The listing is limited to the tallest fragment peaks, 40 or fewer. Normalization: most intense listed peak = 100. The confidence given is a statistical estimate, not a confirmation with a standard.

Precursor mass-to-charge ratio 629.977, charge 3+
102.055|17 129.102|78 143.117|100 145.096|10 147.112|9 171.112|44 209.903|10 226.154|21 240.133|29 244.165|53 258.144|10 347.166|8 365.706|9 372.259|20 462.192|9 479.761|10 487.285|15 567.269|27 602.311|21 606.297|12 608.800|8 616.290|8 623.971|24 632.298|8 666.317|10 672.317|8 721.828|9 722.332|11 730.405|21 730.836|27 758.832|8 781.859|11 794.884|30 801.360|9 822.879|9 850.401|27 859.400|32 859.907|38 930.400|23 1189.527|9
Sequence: AVEKEDEEVEKDDKPK
Confidence: 99%
Modifications: none | Share of listed intensity explained: 88% | Bond coverage: 14 of 15 | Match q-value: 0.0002
Fragment assignments:
102.055,imm E
129.102,y1-H2O
143.117,a2
147.112,y1
171.112,b2
226.154,y2-H2O
240.133,internal-EK-H2O
244.165,y2
258.144,internal-EK
365.706,y6++
372.259,y3
479.761,y8++
487.285,y4
602.311,y5
606.297,y15+++
608.800,y10++
623.971,p-H2O+++
666.317,y11++
672.317,b6
721.828,y12-H2O++
722.332,y12-H2O++ M+1
730.405,y6
730.836,y12++
758.832,b13++
794.884,y13++
801.360,b7
822.879,b14++
850.401,y14-H2O++
859.400,y14++
859.907,y14++ M+1
930.400,b8

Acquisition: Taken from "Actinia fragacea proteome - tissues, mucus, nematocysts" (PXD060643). The specimen is from Actinia fragacea. Sample conditions: extract: SDT buffer protein extract, trypsin digest. The proteins were cleaved with trypsin. Source instrument: Q Exactive HF.